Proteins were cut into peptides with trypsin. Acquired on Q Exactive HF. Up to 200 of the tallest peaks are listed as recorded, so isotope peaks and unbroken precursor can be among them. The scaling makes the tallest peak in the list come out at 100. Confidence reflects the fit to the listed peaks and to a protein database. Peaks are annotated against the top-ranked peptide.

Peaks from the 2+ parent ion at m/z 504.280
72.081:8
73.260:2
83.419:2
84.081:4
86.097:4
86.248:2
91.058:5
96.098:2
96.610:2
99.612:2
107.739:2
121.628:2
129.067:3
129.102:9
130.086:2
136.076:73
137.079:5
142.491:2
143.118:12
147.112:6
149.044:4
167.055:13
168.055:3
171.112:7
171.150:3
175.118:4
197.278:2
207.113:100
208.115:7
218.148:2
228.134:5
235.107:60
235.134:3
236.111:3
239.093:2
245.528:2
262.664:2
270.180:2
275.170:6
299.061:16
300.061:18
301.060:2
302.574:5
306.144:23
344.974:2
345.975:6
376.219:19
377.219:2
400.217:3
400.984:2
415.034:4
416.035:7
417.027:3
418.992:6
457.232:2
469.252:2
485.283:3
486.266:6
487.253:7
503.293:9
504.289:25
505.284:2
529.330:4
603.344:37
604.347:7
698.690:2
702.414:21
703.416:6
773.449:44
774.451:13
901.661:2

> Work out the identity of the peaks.
207.113 is a2 | 136.076 is Y immonium | 235.107 is b2 | 773.449 is y8 | 603.344 is y6 | 306.144 is b3 | 702.414 is y7 | 376.219 is y4 | 774.451 is y8 isotope | 143.118 is internal-AV-CO | 129.102 is y1-H2O | 72.081 is V immonium | 604.347 is y6 isotope | 487.253 is y5-NH3 | 208.115 is a2 isotope | 171.112 is internal-AV | 486.266 is b5-H2O | 147.112 is y1 | 275.170 is y3 | 703.416 is y7 isotope | 137.079 is Y immonium isotope | 228.134 is internal-VQ | 84.081 is K-NH3 immonium | 236.111 is b2 isotope | 129.067 is internal-GA | 270.180 is internal-AVV | 377.219 is y4 isotope | 218.148 is y2 | 130.086 is y1-NH3

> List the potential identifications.
#1 AYAVVQTGAK, near certain, 99%

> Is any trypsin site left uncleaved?
It has none.

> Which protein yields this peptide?
Plasma membrane ATPase (ASPBRDRAFT_131155, A0A1L9UCL1), residues 330 to 339.

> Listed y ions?
y1, y2, y3, y4, y6, y7 and y8.